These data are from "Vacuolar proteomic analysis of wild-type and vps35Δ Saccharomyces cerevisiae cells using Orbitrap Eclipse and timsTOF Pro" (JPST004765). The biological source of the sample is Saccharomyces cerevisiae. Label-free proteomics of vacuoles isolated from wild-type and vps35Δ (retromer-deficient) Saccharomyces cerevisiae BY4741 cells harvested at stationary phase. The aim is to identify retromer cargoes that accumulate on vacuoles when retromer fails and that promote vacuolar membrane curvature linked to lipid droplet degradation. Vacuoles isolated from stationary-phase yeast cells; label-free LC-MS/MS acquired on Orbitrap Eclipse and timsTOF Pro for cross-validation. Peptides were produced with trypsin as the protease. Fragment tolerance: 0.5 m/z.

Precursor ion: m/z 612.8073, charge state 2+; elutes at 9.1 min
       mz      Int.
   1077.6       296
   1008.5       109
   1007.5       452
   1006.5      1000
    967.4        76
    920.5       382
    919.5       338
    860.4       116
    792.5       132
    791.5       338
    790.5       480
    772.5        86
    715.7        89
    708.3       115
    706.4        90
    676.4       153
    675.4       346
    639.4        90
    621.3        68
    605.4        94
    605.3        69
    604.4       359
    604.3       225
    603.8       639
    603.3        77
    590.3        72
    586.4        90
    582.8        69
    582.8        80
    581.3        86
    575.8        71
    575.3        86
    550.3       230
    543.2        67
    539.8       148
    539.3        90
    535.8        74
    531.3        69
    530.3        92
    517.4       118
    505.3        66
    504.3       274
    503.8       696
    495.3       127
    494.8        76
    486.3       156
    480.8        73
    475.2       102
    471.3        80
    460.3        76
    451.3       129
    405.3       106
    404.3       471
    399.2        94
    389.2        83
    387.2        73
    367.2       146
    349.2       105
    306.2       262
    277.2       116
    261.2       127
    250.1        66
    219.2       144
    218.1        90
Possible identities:
- FASEDASIK[Carboxymethyl]AK (moderate, 75%)
Neutral mass: 1223.600 Da
Peak labels: y2 = 218.1; b2 = 219.2; b3 = 306.2; y3-NH3 = 387.2; y3 = 404.3; y3 iso1 = 405.3; y8++ = 460.3; y9-H2O++ = 494.8; y9++ = 503.8; y4 = 517.4; y10++ = 539.3; b5 = 550.3; y5-H2O = 586.4; b6-H2O = 603.3; parent-H2O++ = 603.8; y5 = 604.4; y5 iso1 = 605.3; b6 = 621.3; y6 = 675.4; y6 iso1 = 676.4; b7 = 708.3; y7-H2O = 772.5; y7 = 790.5; y8 = 919.5; y9 = 1006.5; y10 = 1077.6